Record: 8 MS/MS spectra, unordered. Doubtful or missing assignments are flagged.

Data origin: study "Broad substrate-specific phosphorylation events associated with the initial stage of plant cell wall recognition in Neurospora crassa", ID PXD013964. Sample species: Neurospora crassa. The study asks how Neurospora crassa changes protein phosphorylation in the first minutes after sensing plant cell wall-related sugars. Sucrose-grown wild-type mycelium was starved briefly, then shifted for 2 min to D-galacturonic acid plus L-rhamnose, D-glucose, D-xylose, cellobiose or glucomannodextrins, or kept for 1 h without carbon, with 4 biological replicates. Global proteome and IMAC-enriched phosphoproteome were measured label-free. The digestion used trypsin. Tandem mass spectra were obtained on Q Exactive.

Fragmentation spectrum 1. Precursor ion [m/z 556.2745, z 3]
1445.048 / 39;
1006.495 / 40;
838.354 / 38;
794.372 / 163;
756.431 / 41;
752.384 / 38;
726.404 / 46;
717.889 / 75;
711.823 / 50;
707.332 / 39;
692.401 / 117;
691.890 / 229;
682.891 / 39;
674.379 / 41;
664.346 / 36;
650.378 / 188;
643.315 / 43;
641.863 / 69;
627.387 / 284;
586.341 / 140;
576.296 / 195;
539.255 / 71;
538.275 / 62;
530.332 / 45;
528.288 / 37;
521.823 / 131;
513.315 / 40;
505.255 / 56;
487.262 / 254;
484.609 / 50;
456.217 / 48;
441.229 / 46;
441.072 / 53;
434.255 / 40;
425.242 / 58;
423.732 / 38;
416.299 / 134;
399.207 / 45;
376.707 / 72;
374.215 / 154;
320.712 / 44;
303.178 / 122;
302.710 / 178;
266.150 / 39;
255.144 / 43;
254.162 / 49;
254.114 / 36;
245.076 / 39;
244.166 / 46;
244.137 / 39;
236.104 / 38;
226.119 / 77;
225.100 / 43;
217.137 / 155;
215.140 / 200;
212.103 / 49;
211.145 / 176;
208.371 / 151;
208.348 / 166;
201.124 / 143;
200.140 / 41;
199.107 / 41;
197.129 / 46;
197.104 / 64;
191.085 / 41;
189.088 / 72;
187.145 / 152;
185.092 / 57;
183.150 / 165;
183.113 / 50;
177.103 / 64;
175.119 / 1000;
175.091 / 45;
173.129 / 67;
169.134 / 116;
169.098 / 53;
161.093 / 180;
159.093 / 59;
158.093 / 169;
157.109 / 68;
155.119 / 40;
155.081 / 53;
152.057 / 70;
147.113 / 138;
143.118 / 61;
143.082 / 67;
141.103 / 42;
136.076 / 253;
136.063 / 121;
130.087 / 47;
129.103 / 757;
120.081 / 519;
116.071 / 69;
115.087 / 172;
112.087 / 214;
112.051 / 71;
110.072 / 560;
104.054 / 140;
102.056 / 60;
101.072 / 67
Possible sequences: no reliable match
Precursor neutral mass: 1665.802 Da

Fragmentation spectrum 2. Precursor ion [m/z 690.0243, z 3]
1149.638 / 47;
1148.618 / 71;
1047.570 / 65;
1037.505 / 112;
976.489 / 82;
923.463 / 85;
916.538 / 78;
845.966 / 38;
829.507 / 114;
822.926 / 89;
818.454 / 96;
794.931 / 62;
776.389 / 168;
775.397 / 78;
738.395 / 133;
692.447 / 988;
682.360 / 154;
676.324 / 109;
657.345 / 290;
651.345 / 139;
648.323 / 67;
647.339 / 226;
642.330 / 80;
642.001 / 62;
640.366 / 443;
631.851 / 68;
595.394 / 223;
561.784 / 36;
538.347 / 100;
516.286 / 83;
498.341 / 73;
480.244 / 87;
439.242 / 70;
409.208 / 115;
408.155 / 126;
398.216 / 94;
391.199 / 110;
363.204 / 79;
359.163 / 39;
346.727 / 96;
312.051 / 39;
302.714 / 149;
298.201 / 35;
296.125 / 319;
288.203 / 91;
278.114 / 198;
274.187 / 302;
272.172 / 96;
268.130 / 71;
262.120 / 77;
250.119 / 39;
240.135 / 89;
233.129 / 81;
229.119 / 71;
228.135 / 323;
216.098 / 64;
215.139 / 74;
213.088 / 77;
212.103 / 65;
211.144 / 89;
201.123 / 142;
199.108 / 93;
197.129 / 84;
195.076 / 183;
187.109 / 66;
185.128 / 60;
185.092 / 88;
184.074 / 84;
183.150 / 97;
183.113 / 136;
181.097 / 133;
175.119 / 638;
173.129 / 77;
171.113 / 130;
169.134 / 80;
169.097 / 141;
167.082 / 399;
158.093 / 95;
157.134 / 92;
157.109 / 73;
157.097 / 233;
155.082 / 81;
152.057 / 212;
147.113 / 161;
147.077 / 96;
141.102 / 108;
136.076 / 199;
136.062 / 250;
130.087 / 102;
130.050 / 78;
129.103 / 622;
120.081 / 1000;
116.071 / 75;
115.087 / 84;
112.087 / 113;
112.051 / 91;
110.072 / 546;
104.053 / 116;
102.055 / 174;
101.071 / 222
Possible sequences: unidentified
Precursor neutral mass: 2067.051 Da

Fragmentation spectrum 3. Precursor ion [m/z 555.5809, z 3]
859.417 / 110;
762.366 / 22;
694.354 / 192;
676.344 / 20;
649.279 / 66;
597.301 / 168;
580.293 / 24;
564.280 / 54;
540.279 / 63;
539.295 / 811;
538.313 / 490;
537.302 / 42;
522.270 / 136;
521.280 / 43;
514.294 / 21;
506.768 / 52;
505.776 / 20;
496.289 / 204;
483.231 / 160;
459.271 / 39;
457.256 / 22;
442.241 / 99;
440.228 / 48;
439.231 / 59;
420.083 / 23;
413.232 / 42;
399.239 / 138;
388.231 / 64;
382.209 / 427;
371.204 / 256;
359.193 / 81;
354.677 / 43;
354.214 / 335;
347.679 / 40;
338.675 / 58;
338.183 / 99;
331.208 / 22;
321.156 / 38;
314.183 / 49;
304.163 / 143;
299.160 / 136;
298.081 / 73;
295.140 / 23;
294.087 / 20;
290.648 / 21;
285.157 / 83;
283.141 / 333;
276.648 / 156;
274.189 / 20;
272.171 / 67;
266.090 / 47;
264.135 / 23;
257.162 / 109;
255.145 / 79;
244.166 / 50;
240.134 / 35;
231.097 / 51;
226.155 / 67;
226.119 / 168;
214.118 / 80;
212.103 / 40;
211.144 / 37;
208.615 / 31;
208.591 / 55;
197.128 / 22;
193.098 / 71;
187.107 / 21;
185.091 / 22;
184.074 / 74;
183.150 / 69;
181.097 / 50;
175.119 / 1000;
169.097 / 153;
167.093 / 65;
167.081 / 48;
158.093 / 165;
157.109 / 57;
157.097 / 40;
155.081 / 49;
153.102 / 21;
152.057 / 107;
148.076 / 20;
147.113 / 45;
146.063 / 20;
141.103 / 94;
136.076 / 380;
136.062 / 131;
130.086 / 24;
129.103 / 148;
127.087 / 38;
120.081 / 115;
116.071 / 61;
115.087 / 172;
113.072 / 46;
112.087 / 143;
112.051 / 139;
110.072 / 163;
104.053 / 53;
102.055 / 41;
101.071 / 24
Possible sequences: unassigned
Precursor neutral mass: 1663.721 Da

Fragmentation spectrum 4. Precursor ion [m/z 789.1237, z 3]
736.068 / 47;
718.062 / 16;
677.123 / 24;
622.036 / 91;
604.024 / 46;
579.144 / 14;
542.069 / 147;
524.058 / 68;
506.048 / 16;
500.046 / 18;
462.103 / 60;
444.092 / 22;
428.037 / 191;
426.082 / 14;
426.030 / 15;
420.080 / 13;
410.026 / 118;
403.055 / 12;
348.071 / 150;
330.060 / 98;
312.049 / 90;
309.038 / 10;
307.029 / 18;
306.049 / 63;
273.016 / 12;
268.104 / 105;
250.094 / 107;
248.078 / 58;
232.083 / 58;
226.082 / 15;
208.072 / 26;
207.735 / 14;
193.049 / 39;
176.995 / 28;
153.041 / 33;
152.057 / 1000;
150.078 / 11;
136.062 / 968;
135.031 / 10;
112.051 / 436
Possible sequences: unknown
Precursor neutral mass: 2364.349 Da

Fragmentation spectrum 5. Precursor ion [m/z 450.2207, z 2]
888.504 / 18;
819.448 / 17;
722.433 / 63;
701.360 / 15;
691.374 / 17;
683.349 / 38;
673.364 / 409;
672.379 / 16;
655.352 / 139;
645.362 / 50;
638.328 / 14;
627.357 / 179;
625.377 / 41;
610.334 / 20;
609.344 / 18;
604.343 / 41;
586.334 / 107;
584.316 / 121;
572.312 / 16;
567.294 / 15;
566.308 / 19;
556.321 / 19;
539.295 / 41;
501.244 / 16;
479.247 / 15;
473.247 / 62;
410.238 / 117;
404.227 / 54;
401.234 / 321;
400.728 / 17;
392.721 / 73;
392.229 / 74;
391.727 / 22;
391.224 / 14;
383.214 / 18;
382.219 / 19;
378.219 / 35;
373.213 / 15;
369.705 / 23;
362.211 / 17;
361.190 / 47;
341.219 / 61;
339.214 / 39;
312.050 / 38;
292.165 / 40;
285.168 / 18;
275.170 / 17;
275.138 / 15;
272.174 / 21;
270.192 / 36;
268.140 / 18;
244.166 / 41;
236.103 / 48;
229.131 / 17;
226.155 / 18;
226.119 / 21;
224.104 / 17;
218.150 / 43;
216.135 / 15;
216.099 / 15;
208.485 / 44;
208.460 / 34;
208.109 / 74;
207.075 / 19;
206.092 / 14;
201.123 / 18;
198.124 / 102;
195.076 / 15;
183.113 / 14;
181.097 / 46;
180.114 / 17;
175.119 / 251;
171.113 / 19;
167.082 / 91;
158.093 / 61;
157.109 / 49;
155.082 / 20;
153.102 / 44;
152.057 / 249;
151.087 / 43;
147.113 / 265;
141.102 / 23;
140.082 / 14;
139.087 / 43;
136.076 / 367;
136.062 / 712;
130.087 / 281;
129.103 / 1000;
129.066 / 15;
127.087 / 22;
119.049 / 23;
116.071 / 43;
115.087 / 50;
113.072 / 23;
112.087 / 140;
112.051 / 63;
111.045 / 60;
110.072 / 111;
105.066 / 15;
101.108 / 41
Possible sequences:
#1 KSLS[Phospho]GTAR (60%)
#2 KS[Phospho]LSGTAR (20%)
The peaks do not settle the modification site.
Precursor neutral mass: 898.427 Da
Interpreted peaks, assuming the first:
* 673.36 = y7-H3PO4
* 401.23 = precursor-H3PO4(2+)
* 175.12 = y1
* 627.36 = b7-H3PO4
* 112.09 = immonium R-NH3
* 586.33 = y6-H3PO4
* 198.12 = b2-H2O
* 473.25 = y5-H3PO4
* 158.09 = y1-NH3
* 404.23 = y4
* 157.11 = y1-H2O
* 101.11 = a1
* 229.13 = y2-NH3
* 216.14 = b2

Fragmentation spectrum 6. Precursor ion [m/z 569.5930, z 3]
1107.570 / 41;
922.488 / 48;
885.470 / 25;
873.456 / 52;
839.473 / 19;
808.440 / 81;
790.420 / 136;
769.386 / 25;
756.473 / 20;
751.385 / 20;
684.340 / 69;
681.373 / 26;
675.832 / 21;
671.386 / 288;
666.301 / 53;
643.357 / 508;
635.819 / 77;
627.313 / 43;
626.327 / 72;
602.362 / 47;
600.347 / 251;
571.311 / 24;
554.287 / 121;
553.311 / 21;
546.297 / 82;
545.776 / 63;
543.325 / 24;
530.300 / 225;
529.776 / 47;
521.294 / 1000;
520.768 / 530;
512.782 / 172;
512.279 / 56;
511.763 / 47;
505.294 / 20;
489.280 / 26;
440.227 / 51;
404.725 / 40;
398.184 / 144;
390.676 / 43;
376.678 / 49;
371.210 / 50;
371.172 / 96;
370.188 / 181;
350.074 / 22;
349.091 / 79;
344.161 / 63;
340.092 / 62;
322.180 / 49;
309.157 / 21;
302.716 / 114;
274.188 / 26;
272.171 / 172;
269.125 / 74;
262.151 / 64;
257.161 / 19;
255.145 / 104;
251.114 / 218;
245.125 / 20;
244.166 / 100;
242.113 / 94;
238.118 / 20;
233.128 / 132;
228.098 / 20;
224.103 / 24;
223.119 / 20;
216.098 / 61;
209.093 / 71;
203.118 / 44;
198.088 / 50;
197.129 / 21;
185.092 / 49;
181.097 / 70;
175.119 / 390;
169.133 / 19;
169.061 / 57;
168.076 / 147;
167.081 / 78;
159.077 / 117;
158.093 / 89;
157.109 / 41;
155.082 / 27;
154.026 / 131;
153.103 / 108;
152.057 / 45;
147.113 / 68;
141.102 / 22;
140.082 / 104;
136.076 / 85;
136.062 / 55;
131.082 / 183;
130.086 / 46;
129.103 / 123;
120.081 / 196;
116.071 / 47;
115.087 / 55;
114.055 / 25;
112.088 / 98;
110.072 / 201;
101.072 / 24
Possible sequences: unidentified
Precursor neutral mass: 1705.757 Da

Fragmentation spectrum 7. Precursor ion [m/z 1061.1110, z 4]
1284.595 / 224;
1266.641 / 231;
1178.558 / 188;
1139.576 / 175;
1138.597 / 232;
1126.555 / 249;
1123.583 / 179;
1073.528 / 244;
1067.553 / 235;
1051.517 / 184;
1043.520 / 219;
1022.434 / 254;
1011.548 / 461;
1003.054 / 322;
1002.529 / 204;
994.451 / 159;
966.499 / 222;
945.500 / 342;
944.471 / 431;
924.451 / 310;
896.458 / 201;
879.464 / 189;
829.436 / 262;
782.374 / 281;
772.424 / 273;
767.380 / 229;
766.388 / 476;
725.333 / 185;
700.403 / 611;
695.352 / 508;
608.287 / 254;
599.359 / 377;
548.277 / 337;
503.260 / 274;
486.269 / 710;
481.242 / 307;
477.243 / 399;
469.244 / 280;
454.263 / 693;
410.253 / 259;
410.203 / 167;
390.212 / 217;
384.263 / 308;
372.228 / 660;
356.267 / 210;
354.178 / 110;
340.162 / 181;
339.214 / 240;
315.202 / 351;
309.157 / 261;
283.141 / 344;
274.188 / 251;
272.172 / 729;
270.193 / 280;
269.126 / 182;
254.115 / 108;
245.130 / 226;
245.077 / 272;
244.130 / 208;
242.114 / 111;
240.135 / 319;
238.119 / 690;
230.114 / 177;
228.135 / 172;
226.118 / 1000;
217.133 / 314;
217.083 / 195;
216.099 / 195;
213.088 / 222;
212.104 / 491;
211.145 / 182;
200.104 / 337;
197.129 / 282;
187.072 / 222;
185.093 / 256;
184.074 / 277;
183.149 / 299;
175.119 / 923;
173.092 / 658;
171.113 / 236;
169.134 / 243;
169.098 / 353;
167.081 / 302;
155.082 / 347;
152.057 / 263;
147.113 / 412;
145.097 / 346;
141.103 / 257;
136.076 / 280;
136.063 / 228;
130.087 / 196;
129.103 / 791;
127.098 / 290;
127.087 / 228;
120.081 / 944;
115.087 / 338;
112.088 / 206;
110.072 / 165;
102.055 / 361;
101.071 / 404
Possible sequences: not identified
Precursor neutral mass: 4240.415 Da

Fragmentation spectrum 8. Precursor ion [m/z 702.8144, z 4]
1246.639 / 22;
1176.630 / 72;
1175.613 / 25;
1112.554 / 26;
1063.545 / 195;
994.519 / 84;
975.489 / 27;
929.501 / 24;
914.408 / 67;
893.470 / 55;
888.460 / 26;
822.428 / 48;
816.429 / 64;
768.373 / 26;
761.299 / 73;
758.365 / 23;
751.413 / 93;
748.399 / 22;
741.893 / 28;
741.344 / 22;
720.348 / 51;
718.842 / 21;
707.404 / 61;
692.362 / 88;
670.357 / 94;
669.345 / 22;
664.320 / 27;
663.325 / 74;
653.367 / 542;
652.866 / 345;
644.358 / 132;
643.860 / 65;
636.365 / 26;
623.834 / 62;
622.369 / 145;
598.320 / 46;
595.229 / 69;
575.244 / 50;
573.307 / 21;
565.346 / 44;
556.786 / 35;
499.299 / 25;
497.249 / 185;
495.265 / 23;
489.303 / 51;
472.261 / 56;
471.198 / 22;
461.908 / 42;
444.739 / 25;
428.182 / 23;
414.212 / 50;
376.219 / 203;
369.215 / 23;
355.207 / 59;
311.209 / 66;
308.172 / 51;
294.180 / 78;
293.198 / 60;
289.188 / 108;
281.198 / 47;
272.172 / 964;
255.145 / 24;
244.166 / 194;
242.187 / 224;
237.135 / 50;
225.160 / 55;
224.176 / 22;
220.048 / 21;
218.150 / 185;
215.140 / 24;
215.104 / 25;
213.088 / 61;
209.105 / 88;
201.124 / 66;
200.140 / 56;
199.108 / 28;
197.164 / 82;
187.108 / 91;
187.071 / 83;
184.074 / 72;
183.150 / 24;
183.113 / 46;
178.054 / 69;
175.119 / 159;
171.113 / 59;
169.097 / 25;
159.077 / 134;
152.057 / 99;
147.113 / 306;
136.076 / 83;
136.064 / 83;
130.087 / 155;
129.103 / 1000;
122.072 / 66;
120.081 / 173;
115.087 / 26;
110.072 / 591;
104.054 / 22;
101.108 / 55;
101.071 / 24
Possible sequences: not identified
Precursor neutral mass: 2807.228 Da